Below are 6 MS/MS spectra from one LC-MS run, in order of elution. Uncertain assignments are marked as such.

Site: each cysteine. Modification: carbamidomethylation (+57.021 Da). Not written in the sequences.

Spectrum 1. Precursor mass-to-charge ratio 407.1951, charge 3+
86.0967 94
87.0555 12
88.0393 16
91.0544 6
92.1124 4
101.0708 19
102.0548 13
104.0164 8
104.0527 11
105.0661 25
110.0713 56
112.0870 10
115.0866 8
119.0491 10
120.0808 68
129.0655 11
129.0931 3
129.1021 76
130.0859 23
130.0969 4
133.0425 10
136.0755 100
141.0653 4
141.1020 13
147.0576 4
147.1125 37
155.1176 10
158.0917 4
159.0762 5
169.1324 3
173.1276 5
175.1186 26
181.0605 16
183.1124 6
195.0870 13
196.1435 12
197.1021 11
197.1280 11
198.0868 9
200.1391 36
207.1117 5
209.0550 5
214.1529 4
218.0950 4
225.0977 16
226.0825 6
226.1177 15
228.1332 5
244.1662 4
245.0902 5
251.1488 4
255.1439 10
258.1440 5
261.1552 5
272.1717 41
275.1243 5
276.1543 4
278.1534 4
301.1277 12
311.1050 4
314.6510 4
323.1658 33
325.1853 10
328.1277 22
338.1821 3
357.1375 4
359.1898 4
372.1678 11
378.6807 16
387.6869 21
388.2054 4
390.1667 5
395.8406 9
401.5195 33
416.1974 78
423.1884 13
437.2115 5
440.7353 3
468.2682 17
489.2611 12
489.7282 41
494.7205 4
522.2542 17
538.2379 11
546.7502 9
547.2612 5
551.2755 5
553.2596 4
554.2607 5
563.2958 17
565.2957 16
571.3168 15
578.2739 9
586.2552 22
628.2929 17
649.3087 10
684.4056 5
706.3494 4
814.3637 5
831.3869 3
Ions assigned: no ion series assigned
Call: no confident match

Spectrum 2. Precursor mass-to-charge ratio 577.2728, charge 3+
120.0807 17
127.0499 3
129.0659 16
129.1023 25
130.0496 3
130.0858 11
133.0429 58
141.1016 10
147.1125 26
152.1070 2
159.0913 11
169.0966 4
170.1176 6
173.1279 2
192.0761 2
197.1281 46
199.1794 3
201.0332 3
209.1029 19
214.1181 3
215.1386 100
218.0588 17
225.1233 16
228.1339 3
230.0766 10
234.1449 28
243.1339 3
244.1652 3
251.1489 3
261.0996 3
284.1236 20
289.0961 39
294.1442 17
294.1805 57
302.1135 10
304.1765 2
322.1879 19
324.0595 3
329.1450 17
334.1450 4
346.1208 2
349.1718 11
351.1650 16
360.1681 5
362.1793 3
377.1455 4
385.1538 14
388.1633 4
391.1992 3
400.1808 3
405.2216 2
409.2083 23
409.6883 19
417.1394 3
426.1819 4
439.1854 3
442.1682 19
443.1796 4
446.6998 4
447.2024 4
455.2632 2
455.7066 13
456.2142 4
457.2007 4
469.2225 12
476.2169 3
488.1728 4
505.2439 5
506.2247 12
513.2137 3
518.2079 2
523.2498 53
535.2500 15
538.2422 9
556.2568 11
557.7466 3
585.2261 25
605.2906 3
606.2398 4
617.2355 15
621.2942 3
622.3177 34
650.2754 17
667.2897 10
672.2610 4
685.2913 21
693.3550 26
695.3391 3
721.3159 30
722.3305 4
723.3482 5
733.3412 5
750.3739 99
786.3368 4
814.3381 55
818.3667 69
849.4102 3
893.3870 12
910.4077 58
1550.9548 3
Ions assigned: no ion series assigned
Call: not identified
Several fragments fit a peptide of similar m/z: EICGAVNDFK [z=2] - 147.11 y1, 243.13 b2, 294.18 y2, 409.21 y3, 523.25 y4, 622.32 y5, 693.36 y6, 750.37 y7, 910.41 y8

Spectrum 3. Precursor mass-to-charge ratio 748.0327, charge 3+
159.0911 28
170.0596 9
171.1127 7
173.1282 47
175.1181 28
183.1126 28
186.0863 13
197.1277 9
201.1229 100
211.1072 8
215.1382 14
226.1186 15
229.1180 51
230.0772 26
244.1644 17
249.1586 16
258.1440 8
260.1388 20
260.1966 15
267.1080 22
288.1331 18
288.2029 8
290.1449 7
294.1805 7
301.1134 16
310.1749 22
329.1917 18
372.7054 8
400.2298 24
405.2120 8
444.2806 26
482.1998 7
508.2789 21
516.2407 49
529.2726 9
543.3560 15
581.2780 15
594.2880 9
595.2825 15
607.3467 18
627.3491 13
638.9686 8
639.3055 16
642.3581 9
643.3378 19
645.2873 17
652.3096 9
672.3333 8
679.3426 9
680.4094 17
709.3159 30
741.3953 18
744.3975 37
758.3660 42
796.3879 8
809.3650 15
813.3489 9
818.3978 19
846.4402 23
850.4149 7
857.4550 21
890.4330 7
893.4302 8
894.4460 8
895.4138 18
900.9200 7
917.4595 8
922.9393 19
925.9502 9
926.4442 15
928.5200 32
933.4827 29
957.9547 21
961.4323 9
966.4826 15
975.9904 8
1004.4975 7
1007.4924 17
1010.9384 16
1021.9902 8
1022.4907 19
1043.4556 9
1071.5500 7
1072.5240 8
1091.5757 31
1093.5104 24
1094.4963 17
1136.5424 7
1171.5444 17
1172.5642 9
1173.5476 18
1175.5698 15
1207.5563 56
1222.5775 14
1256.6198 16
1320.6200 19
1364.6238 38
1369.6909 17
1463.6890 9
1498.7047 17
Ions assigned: 175.12 y1, 201.12 a2, 211.11 b2-H2O, 229.12 b2, 288.20 y2, 627.35 y10++, 846.44 y7, 893.43 y14++, 1007.49 y16++
Call: VEDLKDCEFLFPAFENIR
Probability: 0.35
Alternative assignments: n/a
Looks chimeric with: TWNCSGFLEAPGR [z=2] - 288.13 b2, 329.19 y3, 400.23 y4, 529.27 y5, 642.36 y6, 933.48 y9, 1093.51 y10, 1207.56 y11

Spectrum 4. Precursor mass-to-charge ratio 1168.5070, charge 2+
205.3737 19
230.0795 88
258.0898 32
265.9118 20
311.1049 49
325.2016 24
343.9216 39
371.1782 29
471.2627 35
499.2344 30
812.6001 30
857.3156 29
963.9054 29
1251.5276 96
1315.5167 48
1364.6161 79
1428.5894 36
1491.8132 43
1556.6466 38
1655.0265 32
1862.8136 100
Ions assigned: 311.10 b2, 963.91 y16++, 1315.52 y11, 1364.62 b11, 1428.59 y12, 1556.65 y13, 1862.81 y16-CH4SO
Call: YM[+15.9949]VPCIQISQQDDDAM[+15.9949]YAR
Probability: 0.90
Alternative assignments: n/a

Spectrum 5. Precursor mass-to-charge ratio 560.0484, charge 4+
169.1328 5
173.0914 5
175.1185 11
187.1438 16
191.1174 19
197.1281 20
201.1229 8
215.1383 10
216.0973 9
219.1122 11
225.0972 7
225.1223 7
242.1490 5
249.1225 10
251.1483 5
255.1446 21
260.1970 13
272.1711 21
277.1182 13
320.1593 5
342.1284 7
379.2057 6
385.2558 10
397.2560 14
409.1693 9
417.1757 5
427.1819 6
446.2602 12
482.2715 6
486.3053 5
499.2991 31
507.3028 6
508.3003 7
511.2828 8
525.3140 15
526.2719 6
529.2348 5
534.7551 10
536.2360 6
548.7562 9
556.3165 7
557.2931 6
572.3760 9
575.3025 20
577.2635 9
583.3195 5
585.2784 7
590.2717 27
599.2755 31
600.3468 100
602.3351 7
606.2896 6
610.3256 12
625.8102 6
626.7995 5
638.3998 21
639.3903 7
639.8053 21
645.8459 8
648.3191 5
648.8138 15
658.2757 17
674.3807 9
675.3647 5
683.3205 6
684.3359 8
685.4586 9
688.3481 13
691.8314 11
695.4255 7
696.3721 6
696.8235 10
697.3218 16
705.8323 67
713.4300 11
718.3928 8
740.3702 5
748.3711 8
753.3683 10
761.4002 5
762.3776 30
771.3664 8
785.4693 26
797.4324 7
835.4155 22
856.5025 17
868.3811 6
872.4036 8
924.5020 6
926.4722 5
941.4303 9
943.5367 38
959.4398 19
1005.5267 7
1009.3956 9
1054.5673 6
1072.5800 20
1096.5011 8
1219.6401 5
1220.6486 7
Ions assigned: no ion series assigned
Call: not identified

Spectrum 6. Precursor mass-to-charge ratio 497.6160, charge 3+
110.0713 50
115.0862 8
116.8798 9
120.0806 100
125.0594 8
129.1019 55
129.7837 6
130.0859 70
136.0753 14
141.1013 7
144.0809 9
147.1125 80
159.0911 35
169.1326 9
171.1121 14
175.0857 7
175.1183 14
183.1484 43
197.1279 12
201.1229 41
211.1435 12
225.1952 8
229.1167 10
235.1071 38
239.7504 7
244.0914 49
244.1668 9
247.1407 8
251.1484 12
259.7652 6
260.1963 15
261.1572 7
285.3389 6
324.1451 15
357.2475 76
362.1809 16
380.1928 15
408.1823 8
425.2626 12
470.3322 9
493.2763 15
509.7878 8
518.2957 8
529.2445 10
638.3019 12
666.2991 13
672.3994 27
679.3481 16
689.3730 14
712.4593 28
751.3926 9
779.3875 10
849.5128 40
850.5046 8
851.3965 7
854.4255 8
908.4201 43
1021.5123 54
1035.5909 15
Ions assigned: no ion series assigned
Call: no confident match

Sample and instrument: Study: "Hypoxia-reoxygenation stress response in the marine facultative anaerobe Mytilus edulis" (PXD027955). Organism(s): Mytilus edulis. The study tests how isolated mitochondria of the blue mussel respond to acute hypoxia-reoxygenation stress (10 min anoxia then 15 min reoxygenation) compared with normoxic controls. Enriched mitochondrial phosphoproteins were analysed by label-free LC-MS/MS in five biological replicates per condition. The digest was prepared with trypsin. Mass spectrometer: Q Exactive.